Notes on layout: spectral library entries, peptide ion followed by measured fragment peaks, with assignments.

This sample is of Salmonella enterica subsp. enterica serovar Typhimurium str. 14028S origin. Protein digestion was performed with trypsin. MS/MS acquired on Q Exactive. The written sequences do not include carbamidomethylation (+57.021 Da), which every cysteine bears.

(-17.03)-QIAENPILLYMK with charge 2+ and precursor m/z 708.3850
99.045:30,
99.081:4,
99.497:3,
102.055:9 "immonium E",
110.506:3,
117.055:11,
133.086:23,
147.112:6 "y1",
161.081:10,
173.092:6 "internal AE-CO",
177.112:16,
183.149:8 "internal PI-CO",
197.129:13 "a2",
201.088:27 "internal AE",
211.144:4 "internal PI",
226.082:8 "internal EN-H2O",
244.093:12 "internal EN",
270.108:4,
278.154:11 "y2",
296.160:14 "b3",
298.103:5,
315.130:15 "internal AEN",
324.228:12 "internal PIL",
425.206:7 "b4",
437.314:6 "internal PILL",
439.263:12 "y7^2",
441.214:26 "y3",
441.844:5,
479.255:8,
496.285:6 "y8^2",
539.244:13 "b5",
554.304:23 "y4",
600.374:10 "internal PILLY",
612.957:6,
667.387:26 "y5",
780.470:7 "y6",
785.563:6,
877.523:100 "y7",
991.558:32 "y8"
Posterior probability: 0.99